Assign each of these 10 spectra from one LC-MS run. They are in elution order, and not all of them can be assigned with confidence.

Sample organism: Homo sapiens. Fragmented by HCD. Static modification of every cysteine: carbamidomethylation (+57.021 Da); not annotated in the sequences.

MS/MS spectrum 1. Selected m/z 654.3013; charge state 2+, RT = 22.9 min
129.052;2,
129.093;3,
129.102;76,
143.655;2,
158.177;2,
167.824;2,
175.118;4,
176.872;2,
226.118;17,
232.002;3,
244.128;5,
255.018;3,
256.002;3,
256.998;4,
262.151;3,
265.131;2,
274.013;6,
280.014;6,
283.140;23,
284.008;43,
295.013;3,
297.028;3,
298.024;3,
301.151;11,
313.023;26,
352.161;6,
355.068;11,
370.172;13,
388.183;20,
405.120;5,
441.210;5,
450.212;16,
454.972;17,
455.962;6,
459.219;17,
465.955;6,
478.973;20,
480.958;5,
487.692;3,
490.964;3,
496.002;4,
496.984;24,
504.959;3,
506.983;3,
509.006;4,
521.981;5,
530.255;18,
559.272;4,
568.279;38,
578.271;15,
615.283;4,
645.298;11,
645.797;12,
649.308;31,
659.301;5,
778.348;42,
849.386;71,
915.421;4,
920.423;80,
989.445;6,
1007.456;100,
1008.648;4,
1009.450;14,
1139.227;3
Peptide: GDKSAAEAQGMSR, probability 0.99
Intensity explained: 61%
Fragment matches: 1007.456: y10, 920.423: y9, 849.386: y8, 778.348: y7, 568.279: y11²⁺, 649.308: y6, 283.140: b3-H2O, 388.183: b4, 530.255: b6, 459.219: b5, 450.212: y4, 578.271: y5, 370.172: b4-H2O, 645.797: precursor-H2O²⁺ 13C, 645.298: precursor-H2O²⁺, 301.151: b3, 989.445: y10-H2O, 441.210: b5-H2O, 244.128: internal DK, 659.301: b7, 559.272: y11-H2O²⁺, 175.118: y1, 915.421: b10, 262.151: y2

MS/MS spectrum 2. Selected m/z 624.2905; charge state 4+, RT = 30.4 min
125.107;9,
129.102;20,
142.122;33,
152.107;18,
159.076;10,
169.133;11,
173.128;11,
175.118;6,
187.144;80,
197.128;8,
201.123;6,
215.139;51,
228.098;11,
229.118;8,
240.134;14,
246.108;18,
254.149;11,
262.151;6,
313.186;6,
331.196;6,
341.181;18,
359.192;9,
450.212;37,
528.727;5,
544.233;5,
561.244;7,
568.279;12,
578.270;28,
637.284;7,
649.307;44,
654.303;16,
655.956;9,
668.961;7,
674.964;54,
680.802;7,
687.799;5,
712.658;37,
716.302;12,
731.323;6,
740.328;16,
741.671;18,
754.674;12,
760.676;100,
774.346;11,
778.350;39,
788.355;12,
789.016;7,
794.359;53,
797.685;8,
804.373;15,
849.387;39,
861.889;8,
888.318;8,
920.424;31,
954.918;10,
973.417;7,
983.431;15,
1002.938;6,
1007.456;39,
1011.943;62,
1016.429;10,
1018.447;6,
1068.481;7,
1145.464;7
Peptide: LTGSLGGGEDKGDGDKSAAEAQGMSR, probability 0.99
Intensity explained: 79%
Fragment matches: 760.676: y24³⁺, 187.144: a2, 1011.943: y21²⁺, 674.964: y21³⁺, 794.359: y25³⁺, 215.139: b2, 649.307: y6, 849.387: y8, 1007.456: y10, 778.350: y7, 712.658: y22³⁺, 450.212: y4, 920.424: y9, 578.270: y5, 741.671: y23³⁺, 246.108: internal TGS, 341.181: b4-H2O, 654.303: y13²⁺, 740.328: y15²⁺, 983.431: y20²⁺, 804.373: y16²⁺, 568.279: y11²⁺, 228.098: internal TGS-H2O, 173.128: internal SL-CO, 254.149: b3-H2O, 159.076: internal TG, 954.918: y19²⁺, 655.956: y20³⁺, 359.192: b4, 197.128: b2-H2O, 861.889: y17²⁺, 1068.481: y22²⁺, 561.244: y5-NH3, 1002.938: y21-H2O²⁺, 731.323: y15-H2O²⁺, 201.123: internal SL, 175.118: y1, 262.151: y2, 331.196: a4

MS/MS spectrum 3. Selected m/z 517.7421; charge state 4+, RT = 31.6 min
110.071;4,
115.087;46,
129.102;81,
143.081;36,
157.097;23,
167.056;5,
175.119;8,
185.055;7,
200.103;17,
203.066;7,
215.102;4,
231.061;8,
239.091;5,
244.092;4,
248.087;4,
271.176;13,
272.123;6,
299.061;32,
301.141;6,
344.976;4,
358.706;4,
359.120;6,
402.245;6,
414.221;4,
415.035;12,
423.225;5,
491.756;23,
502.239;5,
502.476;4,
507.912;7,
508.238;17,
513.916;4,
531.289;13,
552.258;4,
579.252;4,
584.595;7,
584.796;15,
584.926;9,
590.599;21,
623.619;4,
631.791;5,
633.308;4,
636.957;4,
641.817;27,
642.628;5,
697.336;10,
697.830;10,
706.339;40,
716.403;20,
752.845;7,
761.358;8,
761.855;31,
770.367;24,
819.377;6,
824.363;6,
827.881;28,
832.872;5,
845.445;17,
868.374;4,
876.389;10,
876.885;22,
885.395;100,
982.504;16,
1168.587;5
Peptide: (+43.01)-AGIDEQENWHEGKENIR, probability 0.99
Intensity explained: 34%
Fragment matches: 706.339: y11²⁺, 761.855: y12-NH3²⁺, 641.817: y10²⁺, 770.367: y12²⁺, 491.756: y8²⁺, 716.403: y6, 845.445: y7, 982.504: y8, 584.796: y9²⁺, 531.289: y4, 271.176: y2-NH3, 697.830: y11-NH3²⁺, 697.336: y11-H2O²⁺, 761.358: y12-H2O²⁺, 175.119: y1, 402.245: y3, 423.225: y7²⁺, 1168.587: y9, 358.706: y6²⁺, 513.916: y12³⁺, 110.071: immonium H, 633.308: y10-NH3²⁺, 414.221: y7-H2O²⁺

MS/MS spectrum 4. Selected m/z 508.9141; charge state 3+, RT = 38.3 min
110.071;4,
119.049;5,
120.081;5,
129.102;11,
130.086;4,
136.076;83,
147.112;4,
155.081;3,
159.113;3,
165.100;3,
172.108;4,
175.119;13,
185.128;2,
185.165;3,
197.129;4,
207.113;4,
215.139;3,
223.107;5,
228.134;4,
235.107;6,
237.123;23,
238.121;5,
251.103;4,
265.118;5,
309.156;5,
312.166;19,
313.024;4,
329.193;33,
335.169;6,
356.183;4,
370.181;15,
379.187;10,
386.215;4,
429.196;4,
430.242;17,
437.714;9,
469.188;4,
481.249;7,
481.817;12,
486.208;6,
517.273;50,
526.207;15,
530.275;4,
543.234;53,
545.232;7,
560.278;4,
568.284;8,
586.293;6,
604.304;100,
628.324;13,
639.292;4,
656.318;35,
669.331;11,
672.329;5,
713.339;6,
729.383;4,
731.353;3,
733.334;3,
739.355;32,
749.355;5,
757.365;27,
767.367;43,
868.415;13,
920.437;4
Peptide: (+42.01)-FRSHSTYSSTPGR, probability 0.90
Intensity explained: 53%
Fragment matches: 604.304: y6, 136.076: immonium Y, 517.273: y5, 767.367: y7, 329.193: y3, 237.123: internal TY-CO, 312.166: y3-NH3, 430.242: y4, 175.119: y1, 868.415: y8, 586.293: y6-H2O, 265.118: internal TY, 120.081: immonium F, 749.355: y7-H2O, 223.107: internal YS-CO, 110.071: immonium H, 207.113: y4-NH3²⁺, 251.103: internal YS, 155.081: internal PG, 165.100: y3²⁺

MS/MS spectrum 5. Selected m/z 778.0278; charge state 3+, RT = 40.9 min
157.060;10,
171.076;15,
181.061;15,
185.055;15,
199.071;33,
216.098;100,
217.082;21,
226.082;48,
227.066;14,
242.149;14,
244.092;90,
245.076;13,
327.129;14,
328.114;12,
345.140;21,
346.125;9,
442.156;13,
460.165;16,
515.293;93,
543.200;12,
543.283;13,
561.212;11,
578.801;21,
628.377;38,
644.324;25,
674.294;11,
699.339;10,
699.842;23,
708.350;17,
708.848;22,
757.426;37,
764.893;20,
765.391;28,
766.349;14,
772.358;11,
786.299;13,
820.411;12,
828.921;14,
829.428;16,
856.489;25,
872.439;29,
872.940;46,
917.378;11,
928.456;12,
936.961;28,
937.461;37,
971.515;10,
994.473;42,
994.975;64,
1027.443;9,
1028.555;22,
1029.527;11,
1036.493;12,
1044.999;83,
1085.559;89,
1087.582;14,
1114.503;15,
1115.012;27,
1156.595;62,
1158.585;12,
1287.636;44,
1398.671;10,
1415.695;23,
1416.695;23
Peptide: NETDESQIQMAGGDVELPR(+0.98)EL, probability 0.80 / NETDESQIQ(+0.98)MAGGDVELPREL, probability 0.10
Positional isomers that this scan does not fully resolve.
Fragment matches for the first candidate: 216.098: a2, 515.293: y4, 244.092: b2, 1085.559: y10, 1044.999: y19²⁺, 994.975: y18²⁺ 13C, 1156.595: y11, 226.082: b2-H2O, 872.940: y16²⁺ 13C, 1287.636: y12, 994.473: y18²⁺, 628.377: y5, 937.461: y17²⁺ 13C, 757.426: y6, 199.071: internal TD-H2O, 872.439: y16²⁺, 765.391: y14²⁺ 13C, 936.961: y17²⁺, 644.324: y12²⁺, 856.489: y7, 1416.695: y13 13C, 699.842: y13-NH3²⁺, 1415.695: y13, 708.848: y13²⁺ 13C, 217.082: internal TD, 345.140: b3, 578.801: y11²⁺, 764.893: y14²⁺, 708.350: y13²⁺, 829.428: y15²⁺ 13C, 460.165: b4, 227.066: b2-NH3, 828.921: y15²⁺, 327.129: b3-H2O, 543.283: y10²⁺, 245.076: internal DE, 442.156: b4-H2O, 786.299: b7-H2O, 928.456: y17-NH3²⁺, 328.114: b3-NH3, 820.411: y15-NH3²⁺, 1036.493: y19-NH3²⁺, 917.378: b8, 772.358: precursor-NH3³⁺, 971.515: y8, 1398.671: y13-NH3, 699.339: y13-H2O²⁺, 346.125: internal ETD, 1027.443: b9-H2O

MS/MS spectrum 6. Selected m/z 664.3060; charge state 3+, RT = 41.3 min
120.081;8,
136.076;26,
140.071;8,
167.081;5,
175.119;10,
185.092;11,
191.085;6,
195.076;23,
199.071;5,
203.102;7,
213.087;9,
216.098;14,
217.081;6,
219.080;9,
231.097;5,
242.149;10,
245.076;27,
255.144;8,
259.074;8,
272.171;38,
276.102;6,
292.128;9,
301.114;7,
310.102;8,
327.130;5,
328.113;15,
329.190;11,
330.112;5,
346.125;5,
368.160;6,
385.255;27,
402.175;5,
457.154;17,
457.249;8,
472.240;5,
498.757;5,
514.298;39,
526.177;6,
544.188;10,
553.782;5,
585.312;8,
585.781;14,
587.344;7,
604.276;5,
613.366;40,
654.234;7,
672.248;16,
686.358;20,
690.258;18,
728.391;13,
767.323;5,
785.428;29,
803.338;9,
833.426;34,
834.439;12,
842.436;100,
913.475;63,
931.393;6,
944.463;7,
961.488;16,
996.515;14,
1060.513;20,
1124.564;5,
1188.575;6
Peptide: ETDESQIQM(+15.99)AGGDVELPR, probability 0.99
Intensity explained: 66%
Fragment matches: 842.436: y8, 913.475: y9, 613.366: y5, 514.298: y4, 272.171: y2, 245.076: internal DE, 385.255: y3, 1060.513: y10, 690.258: b6, 457.154: b4-H2O, 672.248: b6-H2O, 328.113: b3-H2O, 996.515: y10-CH4SO, 585.781: y11-H2O²⁺, 216.098: internal SQ, 728.391: y6, 242.149: internal QI, 544.188: b5-H2O, 175.119: y1, 803.338: b7, 213.087: b2-H2O, 219.080: internal M(+15.99)A, 255.144: y2-NH3, 301.114: internal AGGD, 203.102: a2, 276.102: internal QM(+15.99), 217.081: internal TD, 1188.575: y11, 931.393: b8, 191.085: internal M(+15.99)A-CO, 1124.564: y11-CH4SO, 231.097: b2, 199.071: internal TD-H2O, 346.125: b3

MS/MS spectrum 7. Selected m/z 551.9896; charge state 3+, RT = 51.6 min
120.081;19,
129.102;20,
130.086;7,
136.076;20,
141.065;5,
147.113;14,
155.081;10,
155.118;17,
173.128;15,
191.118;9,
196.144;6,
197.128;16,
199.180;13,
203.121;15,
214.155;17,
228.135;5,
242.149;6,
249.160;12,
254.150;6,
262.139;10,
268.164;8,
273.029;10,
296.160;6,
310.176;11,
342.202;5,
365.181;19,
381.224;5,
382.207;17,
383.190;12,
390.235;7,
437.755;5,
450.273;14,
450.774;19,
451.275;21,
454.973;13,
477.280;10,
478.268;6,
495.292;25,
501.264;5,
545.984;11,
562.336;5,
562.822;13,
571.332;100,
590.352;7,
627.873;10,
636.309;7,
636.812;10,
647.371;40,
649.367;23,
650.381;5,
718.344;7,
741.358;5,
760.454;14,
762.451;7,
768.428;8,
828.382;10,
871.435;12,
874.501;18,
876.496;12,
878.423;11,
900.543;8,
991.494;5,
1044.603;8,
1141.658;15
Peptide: QLASLPGLNLGSLKDK, probability 0.99
Intensity explained: 54%
Fragment matches: 571.332: y11²⁺, 647.371: y6, 495.292: b5-H2O, 649.367: b7-H2O, 129.102: y1-H2O, 874.501: y8, 214.155: a2, 382.207: b4-H2O, 1141.658: y11, 760.454: y7, 147.113: y1, 562.822: y11-NH3²⁺, 876.496: b9-H2O, 383.190: b4-NH3, 545.984: precursor-H2O³⁺, 262.139: y2, 627.873: y12²⁺, 155.081: internal PG, 1044.603: y10, 268.164: internal LPG, 762.451: b8-H2O, 390.235: y3, 130.086: y1-NH3, 590.352: y5, 296.160: b3-NH3, 242.149: b2, 437.755: y8²⁺, 228.135: internal LN

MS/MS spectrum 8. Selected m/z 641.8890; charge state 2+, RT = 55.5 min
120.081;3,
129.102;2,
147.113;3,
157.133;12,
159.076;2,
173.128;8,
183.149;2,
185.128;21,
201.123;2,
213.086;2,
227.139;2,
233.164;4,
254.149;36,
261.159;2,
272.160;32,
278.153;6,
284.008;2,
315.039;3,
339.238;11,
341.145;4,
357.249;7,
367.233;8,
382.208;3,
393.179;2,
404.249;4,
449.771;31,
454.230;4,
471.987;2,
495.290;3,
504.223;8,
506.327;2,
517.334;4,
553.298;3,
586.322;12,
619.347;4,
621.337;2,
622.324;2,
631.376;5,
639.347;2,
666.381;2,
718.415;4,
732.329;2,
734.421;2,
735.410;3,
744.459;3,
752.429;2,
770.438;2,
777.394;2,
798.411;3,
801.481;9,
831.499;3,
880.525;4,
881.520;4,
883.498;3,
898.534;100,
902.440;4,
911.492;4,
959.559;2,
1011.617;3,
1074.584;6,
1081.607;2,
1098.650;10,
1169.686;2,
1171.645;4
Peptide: LASLPGLNLGSLK, probability 0.99
Intensity explained: 69%
Fragment matches: 898.534: y9, 254.149: b3-H2O, 272.160: b3, 449.771: y9²⁺, 185.128: b2, 157.133: a2, 1098.650: y11, 801.481: y8, 367.233: b4-H2O, 173.128: internal SL-CO, 631.376: y6, 404.249: y4, 880.525: y9-H2O, 517.334: y5, 1011.617: y10, 147.113: y1, 382.208: internal PGLN, 495.290: internal PGLNL, 744.459: y7, 129.102: y1-H2O, 1169.686: y12, 201.123: internal SL, 159.076: internal AS

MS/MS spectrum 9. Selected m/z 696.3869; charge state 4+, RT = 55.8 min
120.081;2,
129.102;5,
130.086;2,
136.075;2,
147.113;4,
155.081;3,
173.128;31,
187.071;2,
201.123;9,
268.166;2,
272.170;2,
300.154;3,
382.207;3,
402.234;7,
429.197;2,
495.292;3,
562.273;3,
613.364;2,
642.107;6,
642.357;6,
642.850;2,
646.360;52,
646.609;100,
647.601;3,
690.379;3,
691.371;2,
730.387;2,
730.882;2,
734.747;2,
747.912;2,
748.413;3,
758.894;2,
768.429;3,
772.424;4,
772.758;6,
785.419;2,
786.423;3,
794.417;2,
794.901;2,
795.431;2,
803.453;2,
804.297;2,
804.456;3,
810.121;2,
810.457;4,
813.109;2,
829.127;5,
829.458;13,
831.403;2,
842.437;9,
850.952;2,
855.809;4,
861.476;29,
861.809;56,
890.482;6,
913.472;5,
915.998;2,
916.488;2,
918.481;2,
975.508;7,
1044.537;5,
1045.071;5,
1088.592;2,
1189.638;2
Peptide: SLPGLNLGSLKDKAQATLGDLKQSAEK, probability 0.99
Intensity explained: 78%
Fragment matches: 646.609: y25⁴⁺ 13C, 861.809: y25³⁺ 13C, 646.360: y25⁴⁺, 173.128: a2, 861.476: y25³⁺, 829.458: y24³⁺ 13C, 201.123: b2, 402.234: y7²⁺, 975.508: y9, 772.758: y22³⁺ 13C, 129.102: y1-H2O, 829.127: y24³⁺, 147.113: y1, 772.424: y22³⁺, 810.457: y23³⁺ 13C, 382.207: internal PGLN, 495.292: internal PGLNL, 690.379: y6, 786.423: y7-NH3, 268.166: internal LPG, 730.882: y14²⁺ 13C, 130.086: y1-NH3, 730.387: y14²⁺, 915.998: y17²⁺, 1088.592: y10, 803.453: y7, 918.481: y8, 810.121: y23³⁺, 1189.638: y11

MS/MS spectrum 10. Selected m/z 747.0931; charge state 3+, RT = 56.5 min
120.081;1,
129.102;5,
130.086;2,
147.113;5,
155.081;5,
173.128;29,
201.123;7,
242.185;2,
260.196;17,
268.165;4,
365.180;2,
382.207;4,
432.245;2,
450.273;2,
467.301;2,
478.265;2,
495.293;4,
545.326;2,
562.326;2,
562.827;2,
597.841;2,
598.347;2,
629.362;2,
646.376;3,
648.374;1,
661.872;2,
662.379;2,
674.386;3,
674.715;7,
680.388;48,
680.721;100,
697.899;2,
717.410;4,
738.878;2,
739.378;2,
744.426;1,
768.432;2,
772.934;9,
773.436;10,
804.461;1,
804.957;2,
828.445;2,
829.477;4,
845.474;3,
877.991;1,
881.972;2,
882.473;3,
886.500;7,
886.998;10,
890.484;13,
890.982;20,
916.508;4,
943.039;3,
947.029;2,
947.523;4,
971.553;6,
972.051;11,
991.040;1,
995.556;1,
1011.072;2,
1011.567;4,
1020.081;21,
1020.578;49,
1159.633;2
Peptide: SLPGLNLGSLKDKAQATLGDLK, probability 0.99
Intensity explained: 81%
Fragment matches: 680.721: y20³⁺ 13C, 1020.578: y20²⁺ 13C, 680.388: y20³⁺, 173.128: a2, 1020.081: y20²⁺, 260.196: y2, 972.051: y19²⁺ 13C, 773.436: y15²⁺ 13C, 886.998: y17²⁺ 13C, 772.934: y15²⁺, 201.123: b2, 886.500: y17²⁺, 971.553: y19²⁺, 129.102: y1-H2O, 147.113: y1, 916.508: y9, 268.165: internal LPG, 382.207: internal PGLN, 495.293: internal PGLNL, 829.477: y16²⁺, 1011.567: y20-NH3²⁺, 717.410: y7, 845.474: y8, 943.039: y18²⁺, 646.376: y6, 432.245: y4, 1011.072: y20-H2O²⁺, 662.379: b13²⁺, 1159.633: y11, 697.899: b14²⁺, 450.273: b5-H2O, 242.185: y2-H2O, 828.445: y8-NH3, 130.086: y1-NH3, 545.326: y5, 877.991: y17-NH3²⁺, 744.426: y14²⁺